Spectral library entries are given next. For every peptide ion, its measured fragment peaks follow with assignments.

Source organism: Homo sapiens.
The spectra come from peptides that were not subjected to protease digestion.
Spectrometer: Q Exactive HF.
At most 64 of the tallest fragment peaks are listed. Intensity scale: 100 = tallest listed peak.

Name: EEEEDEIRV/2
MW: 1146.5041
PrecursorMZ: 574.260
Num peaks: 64
84.045 44 E-H2O immonium
84.082 10
85.345 5
86.097 78 L/I immonium
102.056 65 a1
110.072 9
116.290 6
116.480 6
120.081 10
120.099 6
129.103 35
130.051 6
136.076 14
136.108 5
159.093 6
159.349 7
167.082 8
173.128 7
193.050 11
195.077 39
202.123 6
205.097 11
213.087 42
213.160 9
217.082 7
231.098 40 a2
241.082 100 b2-H2O
242.150 64
243.135 11 internal EI
255.009 7
255.154 7
259.093 46 b2
273.164 7
274.188 61 y2
288.202 9
316.130 78
334.140 28
352.116 14
356.108 9 internal EED-H2O
362.137 11
366.689 7
370.124 15 b3-H2O
371.193 27
372.231 9
374.120 11 internal EED
387.271 61 y3
430.655 8
507.289 11
516.313 46 y4
521.247 9
532.274 9
543.314 11
556.388 10
560.168 9
563.098 12
631.340 94 y5
643.421 13
741.077 10
760.385 90 y6
762.395 6
806.771 12
853.407 18
871.419 12 y7-H2O
889.428 92 y7
Reliability: confident, 99%

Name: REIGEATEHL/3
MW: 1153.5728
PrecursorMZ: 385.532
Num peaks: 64
83.686 20
83.694 13
84.045 21 E-H2O immonium
84.081 19
86.097 80 L/I immonium
102.055 20 E immonium
107.129 4
110.072 20 H immonium
112.087 4 R-NH3 immonium
114.092 3 y1-H2O
120.081 6
129.103 45
130.086 4
130.723 4
130.736 4
130.748 12
130.761 29
130.771 7
132.102 18 y1
136.076 14
147.113 11
186.124 6
187.108 5
204.135 5
210.310 3
210.323 4
215.139 4
226.119 4
229.155 6
238.287 4
269.160 18 y2
283.175 4
286.152 28 b2
303.176 4
314.527 4
340.936 3
342.187 4
347.215 5
347.549 37
358.219 18
359.624 4
368.187 4
371.239 4 a3
380.462 4
399.234 14 b3
428.260 5 a4
449.745 31
453.264 5
453.767 8
456.256 27 b4
469.445 4
481.239 4 y4-H2O
484.331 4
489.305 7
499.253 9 y4
508.251 8
523.041 7
539.366 5
557.300 5 a5
567.359 6
585.296 23 b5
769.477 100
792.404 5
940.561 14
Reliability: confident, 99%

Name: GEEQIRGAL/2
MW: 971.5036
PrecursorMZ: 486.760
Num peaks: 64
70.066 8
72.081 10
83.684 11
83.690 3
84.045 13 E-H2O immonium
84.081 10
86.097 100 L/I immonium
101.072 10 Q immonium
102.055 20 E immonium
120.081 2
124.039 6
129.066 10 internal GA
129.102 15
130.744 5
130.753 10
130.759 5
130.766 6
132.102 34 y1
136.076 3
141.066 24
147.077 3
147.113 3
159.077 54 a2
183.113 2
187.072 52 b2
200.139 2
203.140 4 y2
209.464 7
213.088 2
215.139 26
228.134 2
240.098 9 internal EQ-H2O
242.150 7 y3-H2O
243.134 24
255.145 3
258.109 11 internal EQ
298.103 2 b3-H2O
316.114 3 b3
320.704 2
333.143 2
407.262 12
416.262 42 y4
444.171 2 b4
523.016 3
529.346 52 y5
566.306 9
569.378 4
583.045 2
590.898 2
599.353 4
631.378 4
637.343 13
640.378 10 y6-NH3
656.372 5
657.405 46 y6
721.775 3
730.450 8
768.434 8 y7-H2O
786.445 60 y7
813.421 9 a8
841.415 4 b8
868.314 3
883.551 3
972.586 16
Reliability: confident, 99%

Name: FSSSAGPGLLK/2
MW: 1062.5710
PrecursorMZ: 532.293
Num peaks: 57
83.668 2
83.683 11
84.081 4 K-NH3 immonium
85.545 2
86.097 33 L/I immonium
93.145 5
97.614 2
102.055 4
105.042 2
105.155 2
120.081 100 F immonium
129.103 11 y1-H2O
130.087 3 y1-NH3
130.727 2
130.738 9
130.749 16
130.755 5
130.763 11
132.102 8
136.076 14
145.098 3
147.113 5 y1
157.469 2
159.283 2
162.092 9
173.092 8
182.081 4
191.118 11
200.103 4
201.124 3
207.113 30 a2
217.097 4 b2-H2O
219.113 3
219.134 3
228.100 3
235.108 11 b2
260.197 3 y2
269.190 2
304.130 5 b3-H2O
368.944 3
438.272 3
455.070 3
463.758 3
523.015 5
527.356 6 y5
574.563 3
584.375 22 y6
621.299 3
629.302 3
646.352 4
655.413 14 y7
742.446 17 y8
743.403 9
829.476 38 y9
846.429 13
916.517 10 y10
917.472 4 b10
Reliability: confident, 99%

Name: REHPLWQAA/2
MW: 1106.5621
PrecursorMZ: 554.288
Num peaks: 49
84.045 7 E-H2O immonium
84.082 7
86.097 18 L/I immonium
90.056 5 y1
101.072 7 Q immonium
110.072 7 H immonium
116.071 4
118.005 3
118.086 3
120.081 14
129.103 16
130.066 6
132.250 3
136.076 21
159.092 16 W immonium
161.092 5 y2
173.129 4
179.124 3
200.727 4
208.045 4
245.114 14
249.732 4
255.154 3
271.141 6 y3-H2O
286.152 4 b2
291.788 4
298.119 5
315.146 6 internal WQ
317.178 15 b5(2+)
396.220 8
406.725 4
410.219 5 b6(2+)
419.233 6
423.210 30 b3
450.074 5
470.793 4
474.748 9
510.267 1
542.700 5
549.559 6
551.405 5
605.355 33 a5
633.348 60 b5
689.109 6
791.435 8 a6
819.427 39 b6
947.486 100 b7
1018.522 14 b8
1140.215 7
Reliability: confident, 99%